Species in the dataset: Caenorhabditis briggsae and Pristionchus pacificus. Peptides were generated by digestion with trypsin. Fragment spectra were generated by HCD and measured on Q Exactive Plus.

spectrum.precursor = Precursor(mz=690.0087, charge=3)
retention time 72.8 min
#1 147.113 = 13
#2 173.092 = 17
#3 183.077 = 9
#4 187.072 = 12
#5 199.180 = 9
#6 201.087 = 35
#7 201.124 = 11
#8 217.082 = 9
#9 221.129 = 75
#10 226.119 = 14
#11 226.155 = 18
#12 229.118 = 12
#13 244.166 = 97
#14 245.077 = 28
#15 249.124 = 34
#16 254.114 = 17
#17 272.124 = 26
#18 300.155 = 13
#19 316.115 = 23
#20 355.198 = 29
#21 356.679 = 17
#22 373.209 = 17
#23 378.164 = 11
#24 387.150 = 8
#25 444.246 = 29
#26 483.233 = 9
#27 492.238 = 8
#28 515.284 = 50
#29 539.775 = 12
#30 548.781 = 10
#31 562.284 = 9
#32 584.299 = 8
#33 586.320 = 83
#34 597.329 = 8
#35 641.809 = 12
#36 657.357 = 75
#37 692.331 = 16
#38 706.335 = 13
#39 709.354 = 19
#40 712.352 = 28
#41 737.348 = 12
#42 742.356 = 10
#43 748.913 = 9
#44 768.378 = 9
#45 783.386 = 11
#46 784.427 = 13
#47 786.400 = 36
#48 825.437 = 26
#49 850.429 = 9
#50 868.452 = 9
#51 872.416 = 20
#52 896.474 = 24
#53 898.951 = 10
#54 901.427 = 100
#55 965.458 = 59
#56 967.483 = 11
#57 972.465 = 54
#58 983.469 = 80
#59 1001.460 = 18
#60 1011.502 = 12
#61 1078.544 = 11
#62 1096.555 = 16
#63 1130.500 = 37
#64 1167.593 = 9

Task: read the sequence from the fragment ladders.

The precursor has m/z 690.0087 and charge 3+, which gives a neutral mass of 2067.004 Da.

The y series is read from the C-terminus and starts from water plus a proton (19.018):
y1 147.113: +128.095 = K
y2 244.166: +97.053 = P
y3 373.209: +129.043 = E
y4 444.246: +71.037 = A
y5 515.284: +71.038 = A
y6 586.320: +71.036 = A
y7 657.357: +71.037 = A
y8 786.400: +129.043 = E
y9 901.427: +115.027 = D
y10 972.465: +71.038 = A
The last y ion falls 1095.55 short of MH+, which corresponds to a gap, not read here

We read the b series from the N-terminus, starting from a proton (1.007):
b2 201.087: +200.080 = maybe A + E; order not shown
b3 272.124: +71.037 = A
b ion 983.469: +711.345 = a gap, not read here
b ion 1096.555: +113.086 = L/I
b ion 1167.593: +71.038 = A

Putting the steps together: <gap 200.080>A<gap 711.345>LADEAAAAEPK. This is not a full sequence. Mass does not tell L from I, so L stands for either.

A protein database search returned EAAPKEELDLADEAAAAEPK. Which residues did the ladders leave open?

The gap of 200.080 is EA, calculated 200.080.
The gap of 711.345 is PKEELD, calculated 711.344.
Whole peptide: calculated 2067.001 Da, measured 2067.004.

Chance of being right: 0.99
Fragment ions: 147.11: y1; 173.09: a2; 183.08: b2-H2O; 187.07: internal-AD; 201.09: b2; 201.12: internal-LD-CO; 217.08: internal-DE-CO; 226.16: y2-H2O; 229.12: internal-LD; 244.17: y2; 245.08: internal-DE; 254.11: b3-H2O; 272.12: b3; 300.16: internal-DLA; 316.12: internal-ADE; 355.20: y3-H2O; 373.21: y3; 387.15: internal-ADEA; 444.25: y4; 483.23: b9-H2O 2+; 492.24: b9 2+; 515.28: y5; 539.78: b10-H2O 2+; 548.78: b10 2+; 584.30: b11 2+; 586.32: y6; 597.33: internal-PKEEL; 641.81: b12 2+; 657.36: y7; 706.34: b13 2+; 712.35: internal-PKEELD; 737.35: b7-H2O; 786.40: y8; 850.43: y16 2+; 898.95: y17 2+; 901.43: y9; 965.46: b9-H2O; 972.47: y10; 983.47: b9; 1078.54: b10-H2O; 1096.56: b10; 1167.59: b11